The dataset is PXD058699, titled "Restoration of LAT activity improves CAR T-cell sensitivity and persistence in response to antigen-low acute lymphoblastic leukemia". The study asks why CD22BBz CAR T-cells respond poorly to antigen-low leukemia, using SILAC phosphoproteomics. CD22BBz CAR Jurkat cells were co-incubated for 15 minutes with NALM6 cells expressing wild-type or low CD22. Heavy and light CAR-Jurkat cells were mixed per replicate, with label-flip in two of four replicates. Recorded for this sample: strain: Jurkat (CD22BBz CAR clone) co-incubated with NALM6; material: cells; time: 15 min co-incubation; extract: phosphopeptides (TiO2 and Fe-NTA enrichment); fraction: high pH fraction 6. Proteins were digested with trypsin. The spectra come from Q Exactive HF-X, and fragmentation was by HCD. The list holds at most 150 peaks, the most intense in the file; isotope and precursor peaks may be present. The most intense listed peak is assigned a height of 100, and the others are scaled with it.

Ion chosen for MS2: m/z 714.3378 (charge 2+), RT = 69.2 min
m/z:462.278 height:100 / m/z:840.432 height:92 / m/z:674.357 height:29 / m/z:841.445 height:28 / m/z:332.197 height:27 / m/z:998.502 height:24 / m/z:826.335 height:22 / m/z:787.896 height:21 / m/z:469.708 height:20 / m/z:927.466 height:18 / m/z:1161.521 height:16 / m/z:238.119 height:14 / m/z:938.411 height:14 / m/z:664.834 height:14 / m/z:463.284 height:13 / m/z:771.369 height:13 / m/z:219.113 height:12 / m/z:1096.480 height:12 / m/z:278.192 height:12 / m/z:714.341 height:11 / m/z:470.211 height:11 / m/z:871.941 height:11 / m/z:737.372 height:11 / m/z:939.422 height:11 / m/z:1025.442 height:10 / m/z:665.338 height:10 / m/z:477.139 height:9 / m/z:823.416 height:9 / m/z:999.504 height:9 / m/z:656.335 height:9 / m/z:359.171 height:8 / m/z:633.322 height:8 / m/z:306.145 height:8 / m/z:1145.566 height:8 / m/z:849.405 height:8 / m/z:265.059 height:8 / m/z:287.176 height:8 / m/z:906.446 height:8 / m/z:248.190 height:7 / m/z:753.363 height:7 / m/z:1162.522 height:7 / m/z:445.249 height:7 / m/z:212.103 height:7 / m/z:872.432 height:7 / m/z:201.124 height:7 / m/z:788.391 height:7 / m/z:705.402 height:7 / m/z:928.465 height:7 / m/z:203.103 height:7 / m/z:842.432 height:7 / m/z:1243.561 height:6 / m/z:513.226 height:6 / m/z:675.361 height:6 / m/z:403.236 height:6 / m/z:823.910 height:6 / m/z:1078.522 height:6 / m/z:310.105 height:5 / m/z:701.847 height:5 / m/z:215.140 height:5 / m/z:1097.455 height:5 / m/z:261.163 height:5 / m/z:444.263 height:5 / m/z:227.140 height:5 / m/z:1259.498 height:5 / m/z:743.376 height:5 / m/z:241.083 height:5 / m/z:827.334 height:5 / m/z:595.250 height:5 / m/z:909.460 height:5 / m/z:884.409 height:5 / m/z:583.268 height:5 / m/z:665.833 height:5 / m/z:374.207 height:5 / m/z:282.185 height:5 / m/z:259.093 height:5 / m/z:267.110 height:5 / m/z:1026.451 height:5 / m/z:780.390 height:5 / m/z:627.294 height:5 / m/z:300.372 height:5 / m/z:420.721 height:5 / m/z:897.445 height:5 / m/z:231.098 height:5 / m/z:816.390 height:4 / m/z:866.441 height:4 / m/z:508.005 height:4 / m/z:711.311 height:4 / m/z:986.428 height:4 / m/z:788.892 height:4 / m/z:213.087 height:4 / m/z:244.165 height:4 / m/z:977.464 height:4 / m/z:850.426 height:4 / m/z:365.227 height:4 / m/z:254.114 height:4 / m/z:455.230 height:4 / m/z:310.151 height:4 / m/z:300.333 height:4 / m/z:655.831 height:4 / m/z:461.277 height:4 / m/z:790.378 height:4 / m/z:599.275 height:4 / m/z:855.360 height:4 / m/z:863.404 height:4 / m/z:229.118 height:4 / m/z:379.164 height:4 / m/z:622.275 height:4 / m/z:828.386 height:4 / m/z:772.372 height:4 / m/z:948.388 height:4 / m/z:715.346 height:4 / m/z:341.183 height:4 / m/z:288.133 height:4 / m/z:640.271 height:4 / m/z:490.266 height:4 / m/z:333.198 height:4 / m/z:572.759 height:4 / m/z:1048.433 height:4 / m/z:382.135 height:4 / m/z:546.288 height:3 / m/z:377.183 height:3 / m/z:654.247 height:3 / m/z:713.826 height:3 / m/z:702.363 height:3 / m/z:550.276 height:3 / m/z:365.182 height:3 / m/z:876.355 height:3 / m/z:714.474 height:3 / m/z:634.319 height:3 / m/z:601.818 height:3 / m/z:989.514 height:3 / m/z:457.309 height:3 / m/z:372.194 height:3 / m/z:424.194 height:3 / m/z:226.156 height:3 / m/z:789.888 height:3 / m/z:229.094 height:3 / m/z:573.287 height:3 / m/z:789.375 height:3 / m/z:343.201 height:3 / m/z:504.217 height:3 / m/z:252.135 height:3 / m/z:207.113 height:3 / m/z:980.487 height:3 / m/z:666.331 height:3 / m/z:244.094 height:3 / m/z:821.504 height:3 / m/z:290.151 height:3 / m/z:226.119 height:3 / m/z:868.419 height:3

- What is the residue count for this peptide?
  The peptide is 13 residues long.

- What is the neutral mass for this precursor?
  By the relation M = (m/z − 1.00728) × 2, M is 1426.661 Da.

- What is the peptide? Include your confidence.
  ALFASPS(+79.97)PDPSPR(+6.02)
Conf.: confident, 99%

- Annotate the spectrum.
  278.192 y2 | 365.227 y3 | 462.278 y4 | 674.357 y6 | 938.411 y8 | 469.708 y8++ | 1025.442 y9 | 513.226 y9++ | 1096.480 y10 | 1243.561 y11 | 622.275 y11++ | 332.197 b3 | 403.236 b4 | 490.266 b5 | 261.163 y2-NH3 | 444.263 y4-H2O | 445.249 y4-NH3 | 743.376 y7-H3PO4 | 372.194 y7-H3PO4++ | 840.432 y8-H3PO4 | 420.721 y8-H3PO4++ | 927.466 y9-H3PO4 | 504.217 y9-H2O++ | 998.502 y10-H3PO4 | 1145.566 y11-H3PO4 | 573.287 y11-H3PO4++ | 656.335 b7-H3PO4 | 868.419 b9-H3PO4 | 948.388 b9-H2O | 714.341 precursor++ | 213.087 int. PD | 219.113 int. FA | 265.059 int. PS(+79.97) | 288.133 int. FAS-H2O | 306.145 int. FAS | 477.139 int. PS(+79.97)PD | 333.198 b3 iso1 | 463.284 y4 iso1 | 470.211 y8++ iso1 | 675.361 y6 iso1 | 928.465 y9-H3PO4 iso1 | 939.422 y8 iso1 | 999.504 y10-H3PO4 iso1 | 1026.451 y9 iso1

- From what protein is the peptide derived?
  Isoform 3 of Ceramide transfer protein (CERT1, Q9Y5P4-3), residues 93 to 105.

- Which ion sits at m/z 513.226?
  The identity of the m/z 513.226 peak is y9++: the last 9 residues (SPSPDPSPR), charge 2+.

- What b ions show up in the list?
  b3, b4 and b5.

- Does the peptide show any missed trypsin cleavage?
  Missed cleavages: none.